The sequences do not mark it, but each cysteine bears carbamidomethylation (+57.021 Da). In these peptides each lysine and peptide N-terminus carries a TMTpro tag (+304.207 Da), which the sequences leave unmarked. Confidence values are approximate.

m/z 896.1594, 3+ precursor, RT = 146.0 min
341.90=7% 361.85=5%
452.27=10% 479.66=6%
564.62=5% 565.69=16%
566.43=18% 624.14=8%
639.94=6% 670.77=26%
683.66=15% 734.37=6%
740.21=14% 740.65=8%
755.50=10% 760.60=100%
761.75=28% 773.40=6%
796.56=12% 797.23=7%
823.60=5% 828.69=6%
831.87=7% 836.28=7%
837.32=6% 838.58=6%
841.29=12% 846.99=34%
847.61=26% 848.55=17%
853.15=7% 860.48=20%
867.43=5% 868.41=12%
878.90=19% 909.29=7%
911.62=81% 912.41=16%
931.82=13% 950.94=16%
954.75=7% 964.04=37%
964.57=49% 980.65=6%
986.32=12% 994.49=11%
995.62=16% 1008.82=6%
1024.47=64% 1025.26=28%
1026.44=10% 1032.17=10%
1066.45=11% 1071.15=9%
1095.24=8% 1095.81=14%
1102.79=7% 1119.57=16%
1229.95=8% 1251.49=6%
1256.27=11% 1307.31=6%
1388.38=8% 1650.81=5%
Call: M[Oxidation]GESWIPEDLLTFSPVLK (0.99)
Formula: C112[13C]14H198N22[15N]4O35S
Explained intensity: 47%
Backbone bonds with an ion: 9 of 17
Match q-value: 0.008
Protein match: Heme A synthase COX15 (Cox15, Q8BJ03)
Protein positions: 299-316
Residues whose order the peaks leave open: G2-I6, P7-D9, P15-V16, L17-K18
Annotation:
ion	m/z
b1	452.27
y2	564.62
b9++	683.66
b10++	740.21
y4	760.60
y4 M+1	761.75
b11++	796.56
b12++	846.99
y5	847.61
y5 M+1	848.55
b5 or b13-H2O++	911.62
b14++	964.04
y6	994.49
b6	1024.47
y7	1095.81

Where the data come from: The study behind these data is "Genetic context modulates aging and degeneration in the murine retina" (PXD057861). Taxon: Mus musculus. Recorded for this sample: material: retina; mixed conditions: nine mouse strains at 4, 12 and 18 months, both sexes, plus pooled carrier channel. Digestion of the proteins employed trypsin. Run on Orbitrap Eclipse, fragmented with CID. Fragment m/z values are accurate only to about 0.5.